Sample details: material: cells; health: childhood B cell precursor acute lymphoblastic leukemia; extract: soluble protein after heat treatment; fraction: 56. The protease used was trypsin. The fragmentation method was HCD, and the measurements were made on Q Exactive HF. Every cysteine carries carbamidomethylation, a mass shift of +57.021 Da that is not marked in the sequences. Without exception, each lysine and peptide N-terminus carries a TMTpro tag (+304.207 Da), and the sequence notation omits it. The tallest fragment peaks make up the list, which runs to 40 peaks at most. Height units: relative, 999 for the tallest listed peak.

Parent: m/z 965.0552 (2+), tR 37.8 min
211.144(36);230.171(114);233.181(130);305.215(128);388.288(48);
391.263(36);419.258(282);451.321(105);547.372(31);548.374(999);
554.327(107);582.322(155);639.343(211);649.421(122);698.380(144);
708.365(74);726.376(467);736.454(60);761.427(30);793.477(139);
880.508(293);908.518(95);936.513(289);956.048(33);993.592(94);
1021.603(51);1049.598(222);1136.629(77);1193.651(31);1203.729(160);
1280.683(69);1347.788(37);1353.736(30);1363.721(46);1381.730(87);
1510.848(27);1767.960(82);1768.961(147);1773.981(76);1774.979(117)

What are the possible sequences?
NYGSPLISGSTPK 99%

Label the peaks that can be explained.
y1 451.321
y2 548.374
y3 649.421
y4 736.454
y5 793.477
y6 880.508
y7 993.592
y9 1203.729
y11 1347.788
y12 1510.848
b1 419.258
b2 582.322
b3 639.343
b4 726.376
b6 936.513
b7 1049.598
b8 1136.629
b9 1193.651
b10 1280.683
b11 1381.730
b4-H2O 708.365
b11-H2O 1363.721
a1 391.263
a2 554.327
a4 698.380
a6 908.518
a7 1021.603
a11 1353.736
precursor-H2O^2+ 956.048
PL internal 211.144
tag ion 305.215